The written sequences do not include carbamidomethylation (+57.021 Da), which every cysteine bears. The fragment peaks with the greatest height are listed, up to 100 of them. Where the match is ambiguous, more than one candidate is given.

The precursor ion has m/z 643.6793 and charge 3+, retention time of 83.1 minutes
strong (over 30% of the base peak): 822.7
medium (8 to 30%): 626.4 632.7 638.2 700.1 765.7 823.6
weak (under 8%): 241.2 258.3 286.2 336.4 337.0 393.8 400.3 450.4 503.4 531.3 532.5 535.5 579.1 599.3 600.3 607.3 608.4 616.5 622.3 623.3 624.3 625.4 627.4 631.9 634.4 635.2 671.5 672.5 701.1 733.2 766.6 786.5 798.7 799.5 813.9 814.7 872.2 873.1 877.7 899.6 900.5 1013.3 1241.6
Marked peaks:
  671.5 y6
  336.4 y6^2
  899.6 y8
  535.5 y10^2
  579.1 y11^2
  700.1 y13^2
  765.7 y14^2
  822.7 y15^2
  872.2 y16^2
  286.2 b2
  634.4 y12-H2O^2
  626.4 b5-H2O
  638.2 p-H2O^3
  627.4 b5-H2O+i
  672.5 y6+i
  900.5 y8+i
Assignment: WVNMIESGIIDPAKVTR, probability 0.99
Modifications: none
Molecular formula: C86H141N23O25S
Calculated monoisotopic mass: 1928.0190 Da
Mass error: -1.5 ppm
Explained intensity: 65%
Bond coverage: 8 of 16
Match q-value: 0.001
Source protein: Chaperonin GroEL (groEL, P0C923)
Order not shown by the fragments: I5-E6, G8-I9, I10-D11, P12-R17

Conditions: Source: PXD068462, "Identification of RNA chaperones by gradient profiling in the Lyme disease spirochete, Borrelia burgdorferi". In terms of species, the sample is from Borreliella burgdorferi. The protease used was trypsin. Fragmentation was carried out by CID, with LTQ Orbitrap Velos as the instrument. Fragment masses are of low resolution, good to about 0.5 m/z.